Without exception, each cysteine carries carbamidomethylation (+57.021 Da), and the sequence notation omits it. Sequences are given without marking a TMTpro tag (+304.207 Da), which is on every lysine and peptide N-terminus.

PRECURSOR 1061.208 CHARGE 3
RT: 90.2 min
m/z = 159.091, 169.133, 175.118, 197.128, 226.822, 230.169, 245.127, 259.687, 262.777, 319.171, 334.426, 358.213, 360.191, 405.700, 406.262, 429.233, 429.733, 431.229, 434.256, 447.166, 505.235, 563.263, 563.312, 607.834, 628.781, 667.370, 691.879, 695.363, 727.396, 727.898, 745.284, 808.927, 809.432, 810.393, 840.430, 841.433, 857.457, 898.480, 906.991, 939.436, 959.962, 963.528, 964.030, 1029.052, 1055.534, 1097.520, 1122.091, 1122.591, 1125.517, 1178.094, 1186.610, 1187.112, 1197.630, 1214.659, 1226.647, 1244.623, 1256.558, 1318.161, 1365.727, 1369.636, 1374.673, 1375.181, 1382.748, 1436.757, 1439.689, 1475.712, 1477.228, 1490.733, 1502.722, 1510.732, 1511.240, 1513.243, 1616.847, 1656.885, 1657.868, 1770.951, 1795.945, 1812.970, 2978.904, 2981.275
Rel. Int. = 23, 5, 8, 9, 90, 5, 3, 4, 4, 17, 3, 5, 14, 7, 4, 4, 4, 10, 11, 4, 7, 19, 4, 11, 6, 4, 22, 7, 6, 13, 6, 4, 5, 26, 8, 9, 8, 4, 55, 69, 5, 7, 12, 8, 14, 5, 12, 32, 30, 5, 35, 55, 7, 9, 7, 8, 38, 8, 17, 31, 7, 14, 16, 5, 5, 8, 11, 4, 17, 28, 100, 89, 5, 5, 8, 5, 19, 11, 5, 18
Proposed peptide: ENFDEWMIPVYAPAPFIPVRGEGSR (99%)
Mods: only the fixed ones; Monoisotopic mass: 3180.6027 Da; Explained intensity: 58%; Bond coverage: 15 of 24; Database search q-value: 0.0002; Neutral mass: 3180.602 Da; Order not shown by the fragments: N2-F3, P9-V10, P13-A14, P15-I17, P18-R20, G21-E22, G23-S24
Annotation: 159.091 -> W immonium | 169.133 -> internal-PV-CO | 175.118 -> y1 | 197.128 -> internal-PV | 245.127 -> internal-PF | 319.171 -> y3 | 358.213 -> internal-PFI | 360.191 -> internal-PVY | 406.262 -> a1 | 429.233 -> y8++ | 429.733 -> y8++ 13C | 431.229 -> internal-PVYA | 434.256 -> b1 | 447.166 -> internal-EWM | 505.235 -> y5 | 607.834 -> y11++ | 667.370 -> a3 | 691.879 -> y13++ | 695.363 -> b3 | 727.396 -> y14++ | 808.927 -> y15++ | 809.432 -> y15++ 13C | 810.393 -> b4 | 840.430 -> y8-NH3 | 857.457 -> y8 | 898.480 -> y17-NH3++ | 906.991 -> y17++ | 939.436 -> b5 | 963.528 -> y18++ | 964.030 -> y18++ 13C | 1029.052 -> y19++ | 1055.534 -> p-NH3+++ | 1097.520 -> a6 | 1122.091 -> y20++ | 1125.517 -> b6 | 1178.094 -> y21-NH3++ | 1186.610 -> y21++ | 1187.112 -> y21++ 13C | 1197.630 -> y11-NH3 | 1214.659 -> y11 | 1256.558 -> b7 | 1365.727 -> y13-NH3 | 1369.636 -> b8 | 1374.673 -> y24++ | 1375.181 -> y24++ 13C | 1382.748 -> y13 | 1436.757 -> y14-NH3 | 1616.847 -> y15 | 1795.945 -> y17-NH3 | 1812.970 -> y17

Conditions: The digest was prepared with trypsin. MS/MS acquired on Orbitrap Fusion Lumos.